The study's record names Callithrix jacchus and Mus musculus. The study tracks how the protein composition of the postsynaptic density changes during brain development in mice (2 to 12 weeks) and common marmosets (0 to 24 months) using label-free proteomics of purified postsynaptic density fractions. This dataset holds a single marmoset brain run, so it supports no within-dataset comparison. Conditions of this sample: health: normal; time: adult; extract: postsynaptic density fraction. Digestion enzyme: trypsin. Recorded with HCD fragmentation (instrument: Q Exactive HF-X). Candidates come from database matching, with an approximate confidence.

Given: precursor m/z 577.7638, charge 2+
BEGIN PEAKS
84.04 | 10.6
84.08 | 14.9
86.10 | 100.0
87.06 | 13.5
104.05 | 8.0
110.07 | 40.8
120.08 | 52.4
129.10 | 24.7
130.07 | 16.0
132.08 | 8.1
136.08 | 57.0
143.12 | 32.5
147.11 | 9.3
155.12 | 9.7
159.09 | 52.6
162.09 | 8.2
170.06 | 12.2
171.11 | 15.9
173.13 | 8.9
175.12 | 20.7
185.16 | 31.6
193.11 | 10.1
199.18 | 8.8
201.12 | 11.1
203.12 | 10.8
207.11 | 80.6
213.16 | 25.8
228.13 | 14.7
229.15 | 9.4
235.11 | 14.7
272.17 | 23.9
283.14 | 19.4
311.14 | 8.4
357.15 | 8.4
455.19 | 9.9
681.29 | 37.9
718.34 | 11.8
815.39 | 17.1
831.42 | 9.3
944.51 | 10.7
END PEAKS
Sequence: WSTVPEFC(+58.01)K
Probability: 0.90
Not ruled out: -
PTMs: carboxymethylation on C8
Chemical formula: C53H75N11O16S
Mass error: +1.4 ppm
Source protein: CD55 molecule (Cromer blood group) (CD55, A0A5F4VZS8)
Measured neutral mass: 1153.513 Da
Order not fixed by the main ion series: W1-V4, P5-E6, F7-C8
Labelled peaks:
Imm-E-H2O: 84.04
Imm-K-NH3: 84.08
Imm-F: 120.08
y(1)-H2O: 129.10
y(1): 147.11
Imm-W: 159.09
b(3)-H2O: 357.15
y(3): 455.19
y(5): 681.29